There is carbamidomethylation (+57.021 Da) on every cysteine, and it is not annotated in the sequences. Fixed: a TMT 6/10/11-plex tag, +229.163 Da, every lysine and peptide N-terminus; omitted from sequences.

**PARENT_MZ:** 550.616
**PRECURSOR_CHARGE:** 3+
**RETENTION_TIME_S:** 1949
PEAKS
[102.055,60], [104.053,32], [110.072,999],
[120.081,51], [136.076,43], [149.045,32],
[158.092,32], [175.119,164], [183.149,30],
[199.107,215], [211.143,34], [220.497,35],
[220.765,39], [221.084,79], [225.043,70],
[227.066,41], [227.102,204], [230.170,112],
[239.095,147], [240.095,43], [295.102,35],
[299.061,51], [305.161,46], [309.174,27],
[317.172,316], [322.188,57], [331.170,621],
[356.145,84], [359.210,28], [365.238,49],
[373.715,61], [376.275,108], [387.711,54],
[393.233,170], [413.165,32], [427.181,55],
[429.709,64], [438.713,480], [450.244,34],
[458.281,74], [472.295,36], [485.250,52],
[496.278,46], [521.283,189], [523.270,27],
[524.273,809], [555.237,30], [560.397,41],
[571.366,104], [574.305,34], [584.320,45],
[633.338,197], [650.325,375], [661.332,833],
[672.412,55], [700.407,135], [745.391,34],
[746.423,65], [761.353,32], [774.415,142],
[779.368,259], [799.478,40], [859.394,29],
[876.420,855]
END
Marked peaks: 102.055 is imm E; 104.053 is imm M; 110.072 is imm H; 120.081 is imm F; 136.076 is imm Y; 158.092 is y1-NH3; 175.119 is y1; 183.149 is int LP-CO; 199.107 is int PE-CO; 211.143 is int LP; 227.102 is int PE; 230.170 is whole tag; 305.161 is y2-NH3; 322.188 is y2; 331.170 is b3²⁺; 356.145 is int PEE; 365.238 is a1; 387.711 is b4²⁺; 393.233 is b1; 427.181 is int PEEA; 429.709 is y7-H2O²⁺; 438.713 is y7²⁺; 450.244 is y3; 496.278 is a2; 521.283 is y4; 524.273 is b2; 555.237 is int PEEAQ; 633.338 is a3; 650.325 is y5; 661.332 is b3; 746.423 is a4; 761.353 is y6-H2O; 774.415 is b4; 779.368 is y6; 859.394 is y7-NH3; 876.420 is y7
Call: YMHLPEEAQFR - very strong, 99%
Modifications: only the fixed ones; Calculated monoisotopic mass: 1648.8235 Da; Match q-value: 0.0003; Measured neutral mass: 1648.826 Da

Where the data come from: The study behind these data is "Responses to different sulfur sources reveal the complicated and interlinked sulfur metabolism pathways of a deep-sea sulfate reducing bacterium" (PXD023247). The sample was obtained from Oceanidesulfovibrio marinus. Conditions of this sample: run type: fraction series; strain: CS1; material: cells. The sample was digested using trypsin. The measurements used Q Exactive Plus as the mass spectrometer and HCD for fragmentation.